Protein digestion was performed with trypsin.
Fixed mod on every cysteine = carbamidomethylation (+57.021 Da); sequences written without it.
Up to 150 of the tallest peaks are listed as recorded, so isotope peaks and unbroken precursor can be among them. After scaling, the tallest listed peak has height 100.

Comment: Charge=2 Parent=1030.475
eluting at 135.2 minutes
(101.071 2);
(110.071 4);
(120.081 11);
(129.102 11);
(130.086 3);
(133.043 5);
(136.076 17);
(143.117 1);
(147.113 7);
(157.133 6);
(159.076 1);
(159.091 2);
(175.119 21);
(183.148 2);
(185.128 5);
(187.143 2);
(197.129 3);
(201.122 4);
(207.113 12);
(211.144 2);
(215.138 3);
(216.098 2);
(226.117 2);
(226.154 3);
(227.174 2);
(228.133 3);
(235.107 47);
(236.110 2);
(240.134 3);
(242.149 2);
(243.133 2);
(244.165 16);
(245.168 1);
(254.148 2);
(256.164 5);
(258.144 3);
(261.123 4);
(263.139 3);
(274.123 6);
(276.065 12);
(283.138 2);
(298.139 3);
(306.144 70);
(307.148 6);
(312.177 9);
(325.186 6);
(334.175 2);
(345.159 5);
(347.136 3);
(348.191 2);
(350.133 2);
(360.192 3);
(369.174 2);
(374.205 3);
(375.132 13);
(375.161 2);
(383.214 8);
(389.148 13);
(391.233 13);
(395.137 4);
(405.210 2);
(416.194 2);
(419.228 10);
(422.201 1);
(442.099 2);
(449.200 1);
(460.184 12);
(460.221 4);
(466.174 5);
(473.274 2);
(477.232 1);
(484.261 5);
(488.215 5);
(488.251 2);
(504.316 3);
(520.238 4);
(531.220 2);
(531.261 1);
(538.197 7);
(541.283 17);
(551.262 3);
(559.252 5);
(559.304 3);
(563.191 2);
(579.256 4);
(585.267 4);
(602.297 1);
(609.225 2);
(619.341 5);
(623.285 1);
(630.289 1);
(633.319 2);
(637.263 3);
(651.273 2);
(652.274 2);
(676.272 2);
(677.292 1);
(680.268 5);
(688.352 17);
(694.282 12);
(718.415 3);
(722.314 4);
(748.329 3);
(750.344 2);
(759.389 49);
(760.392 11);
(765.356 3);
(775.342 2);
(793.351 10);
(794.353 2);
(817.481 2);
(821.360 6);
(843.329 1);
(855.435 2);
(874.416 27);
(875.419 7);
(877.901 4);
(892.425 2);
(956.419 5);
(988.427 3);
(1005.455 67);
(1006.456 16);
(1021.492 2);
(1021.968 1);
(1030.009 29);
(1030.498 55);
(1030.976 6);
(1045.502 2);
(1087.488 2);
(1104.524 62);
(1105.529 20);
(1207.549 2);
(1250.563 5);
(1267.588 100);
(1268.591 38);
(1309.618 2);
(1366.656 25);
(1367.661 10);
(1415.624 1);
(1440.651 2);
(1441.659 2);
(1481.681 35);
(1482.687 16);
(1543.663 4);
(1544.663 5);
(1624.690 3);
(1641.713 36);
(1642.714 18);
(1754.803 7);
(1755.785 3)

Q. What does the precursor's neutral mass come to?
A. 2058.935 Da; that is (m/z − 1.00728) times 2.

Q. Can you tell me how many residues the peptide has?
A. 18 amino acid residues.

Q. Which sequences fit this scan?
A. YAALCDVYVMDAFGTAHR
Confidence: confident, 99%

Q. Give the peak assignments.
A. imm. H 110.07, imm. F 120.08, imm. C(cam) 133.04, imm. Y 136.08, internal AL-28 157.13, internal GT 159.08, y1 175.12, internal AL 185.13, a2 207.11, b2 235.11, b2 M+1 236.11, internal AAL 256.16, internal VY 263.14, internal LC 274.12, internal CD 276.07, b3 306.14, b3 M+1 307.15, y2 312.18, internal ALC 345.16, internal CDV 375.13, y3 383.21, internal LCD 389.15, a4 391.23, internal AALC 416.19, b4 419.23, internal ALCD 460.18, internal DVYV 477.23, y4 484.26, internal LCDV 488.22, internal CDVY 538.20, y5 541.28, a5 551.26, b5 579.26, b6-18 676.27, y6 688.35, b6 694.28, y7 759.39, y7 M+1 760.39, a7 765.36, b7-18 775.34, b7 793.35, b7 M+1 794.35, y14^2 821.36, y8 874.42, y8 M+1 875.42, y15^2 877.90, b8 956.42, y9-17 988.43, y9 1005.46, y9 M+1 1006.46, y10-17 1087.49, y10 1104.52, y10 M+1 1105.53, y11-17 1250.56, y11 1267.59, y11 M+1 1268.59, y12 1366.66, y12 M+1 1367.66, y13 1481.68, y13 M+1 1482.69, y14-17 1624.69, y14 1641.71, y14 M+1 1642.71, y15 1754.80